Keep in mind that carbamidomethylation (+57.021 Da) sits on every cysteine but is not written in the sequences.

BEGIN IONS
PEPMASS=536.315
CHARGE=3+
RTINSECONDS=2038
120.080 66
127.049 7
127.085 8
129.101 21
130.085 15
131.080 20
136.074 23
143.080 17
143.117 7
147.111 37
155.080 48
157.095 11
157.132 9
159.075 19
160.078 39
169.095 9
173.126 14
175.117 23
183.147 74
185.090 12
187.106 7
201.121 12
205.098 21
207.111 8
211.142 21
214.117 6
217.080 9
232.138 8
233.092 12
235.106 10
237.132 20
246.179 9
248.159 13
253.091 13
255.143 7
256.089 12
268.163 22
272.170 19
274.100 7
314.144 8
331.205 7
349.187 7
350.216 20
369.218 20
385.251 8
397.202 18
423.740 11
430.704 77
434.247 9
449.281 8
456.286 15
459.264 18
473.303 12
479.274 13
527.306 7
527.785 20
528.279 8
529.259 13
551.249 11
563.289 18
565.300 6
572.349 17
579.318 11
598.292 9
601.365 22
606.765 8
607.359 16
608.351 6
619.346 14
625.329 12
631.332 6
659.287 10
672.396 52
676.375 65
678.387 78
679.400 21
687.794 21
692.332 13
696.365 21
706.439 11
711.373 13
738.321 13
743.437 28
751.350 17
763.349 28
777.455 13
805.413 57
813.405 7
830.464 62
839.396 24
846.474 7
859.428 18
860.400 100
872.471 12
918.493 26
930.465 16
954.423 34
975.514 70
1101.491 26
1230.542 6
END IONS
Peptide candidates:
1. VHIVTGAVSAAQNIVK (prob. 99%)
Molecular formula: C71H123N21O21
Theoretical neutral mass: 1605.9202 Da
Share of listed intensity explained: 22%
Bonds covered: 11 of 15
Order not fixed by the main ion series: V1-H2, T5-A7, N13-I14
Fragment annotation: [(129.101, "y1-H2O"), (130.085, "y1-NH3"), (147.111, "y1"), (237.132, "b2"), (246.179, "y2"), (314.144, "int. AQN"), (350.216, "b3"), (423.740, "b9-H2O^2+"), (449.281, "b4"), (459.264, "b10-H2O^2+"), (473.303, "y4"), (601.365, "y5"), (672.396, "y6"), (678.387, "b7"), (743.437, "y7"), (777.455, "b8"), (830.464, "y8"), (846.474, "b9-H2O")]
Likely co-fragmented peptide: MTGSEFDFEEMKR [z=3] - y1 175.117, b2 233.092, y3 434.247, y4 563.289, y5 692.332, y6 839.396, y7 954.423, y8 1101.491

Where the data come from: Digestion was done with trypsin. The instrument in this experiment was Orbitrap Exploris 480; ions were fragmented by HCD.